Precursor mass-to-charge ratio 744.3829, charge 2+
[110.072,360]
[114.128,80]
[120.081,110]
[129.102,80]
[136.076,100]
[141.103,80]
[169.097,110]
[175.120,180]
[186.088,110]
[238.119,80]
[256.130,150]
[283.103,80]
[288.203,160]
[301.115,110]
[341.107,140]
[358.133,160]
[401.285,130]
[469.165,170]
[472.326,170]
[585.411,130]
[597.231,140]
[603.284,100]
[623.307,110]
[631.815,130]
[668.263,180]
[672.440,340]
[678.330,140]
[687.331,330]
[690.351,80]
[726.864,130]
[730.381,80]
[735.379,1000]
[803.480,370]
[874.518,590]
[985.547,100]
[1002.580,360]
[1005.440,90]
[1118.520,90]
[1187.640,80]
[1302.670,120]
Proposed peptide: QGN(+0.98)GQQAMSLAILR - 0.99
Error: -3.3 ppm | Share of listed intensity explained: 66% | Bonds covered: 12 of 13 | Taxon: Mus musculus | Residues the ladder does not order: Q1-G2
Fragment annotation:
y1	175.120
y2	288.203
y3	401.285
y4	472.326
y5	585.411
y6	672.440
y7	803.480
y8	874.518
y9	1002.580
y11	1187.640
y12	1302.670
b2	186.088
b3	301.115
b4	358.133
y9-NH3	985.547
b3-H2O	283.103
b4-NH3	341.107
b5-NH3	469.165
b6-NH3	597.231
b7-NH3	668.263
prec-H2O²⁺	735.379

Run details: The sample was sourced from Mus musculus. Sample details: material: brain. Digestion: trypsin. The peptides were measured on Q Exactive.